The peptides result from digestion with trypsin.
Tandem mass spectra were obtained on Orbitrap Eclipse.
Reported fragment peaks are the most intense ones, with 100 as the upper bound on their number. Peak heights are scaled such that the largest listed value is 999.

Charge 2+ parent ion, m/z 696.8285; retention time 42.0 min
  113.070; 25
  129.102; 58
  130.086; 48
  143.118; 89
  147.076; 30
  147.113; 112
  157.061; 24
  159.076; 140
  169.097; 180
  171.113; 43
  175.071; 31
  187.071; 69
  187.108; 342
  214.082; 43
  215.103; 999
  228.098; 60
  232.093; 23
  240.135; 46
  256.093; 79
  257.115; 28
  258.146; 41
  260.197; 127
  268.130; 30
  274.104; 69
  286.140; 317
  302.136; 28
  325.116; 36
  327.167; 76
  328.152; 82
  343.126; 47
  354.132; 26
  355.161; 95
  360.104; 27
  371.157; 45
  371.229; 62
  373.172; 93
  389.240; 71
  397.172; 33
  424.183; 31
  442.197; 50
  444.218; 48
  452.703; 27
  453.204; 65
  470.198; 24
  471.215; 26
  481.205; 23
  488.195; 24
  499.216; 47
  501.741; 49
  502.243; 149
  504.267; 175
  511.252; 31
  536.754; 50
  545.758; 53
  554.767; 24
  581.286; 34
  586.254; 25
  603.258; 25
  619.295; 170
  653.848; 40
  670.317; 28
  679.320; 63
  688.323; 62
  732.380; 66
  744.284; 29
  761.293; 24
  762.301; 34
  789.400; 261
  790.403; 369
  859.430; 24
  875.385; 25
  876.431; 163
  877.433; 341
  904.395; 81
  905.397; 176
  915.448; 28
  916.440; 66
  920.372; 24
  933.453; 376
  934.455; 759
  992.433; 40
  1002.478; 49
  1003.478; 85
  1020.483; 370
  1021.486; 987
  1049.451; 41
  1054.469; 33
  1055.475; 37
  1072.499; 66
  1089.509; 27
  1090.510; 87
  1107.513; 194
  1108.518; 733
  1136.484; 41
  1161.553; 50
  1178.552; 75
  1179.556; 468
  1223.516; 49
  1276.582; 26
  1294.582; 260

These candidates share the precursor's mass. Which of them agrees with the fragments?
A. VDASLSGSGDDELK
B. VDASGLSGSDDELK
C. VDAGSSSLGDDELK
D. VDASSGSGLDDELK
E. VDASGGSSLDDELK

VDASSGSGLDDELK, candidate D. Matched b and y ions per candidate: 11 for A, 11 for B, 11 for C, 15 for D and 12 for E.

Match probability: 99%
Fragment annotation: 129.10 -> y1-H2O, 130.09 -> y1-NH3, 143.12 -> internal GL-CO, 147.08 -> internal SS-CO, 147.11 -> y1, 157.06 -> internal SS-H2O, 159.08 -> internal AS, 171.11 -> internal GL, 175.07 -> internal SS, 187.07 -> internal DA, 187.11 -> a2, 214.08 -> internal SSG-H2O, 215.10 -> b2, 232.09 -> internal SSG, 256.09 -> internal DAS-H2O, 258.15 -> a3, 260.20 -> y2, 268.13 -> b3-H2O, 274.10 -> internal DAS, 286.14 -> b3, 355.16 -> b4-H2O, 360.10 -> internal DDE, 371.23 -> y3-H2O, 373.17 -> b4, 389.24 -> y3, 442.20 -> b5-H2O, 499.22 -> b6-H2O, 501.74 -> y10-H2O++, 504.27 -> y4, 619.30 -> y5, 732.38 -> y6, 789.40 -> y7, 876.43 -> y8, 915.45 -> y9-H2O, 933.45 -> y9, 1002.48 -> y10-H2O, 1020.48 -> y10, 1089.51 -> y11-H2O, 1107.51 -> y11, 1178.55 -> y12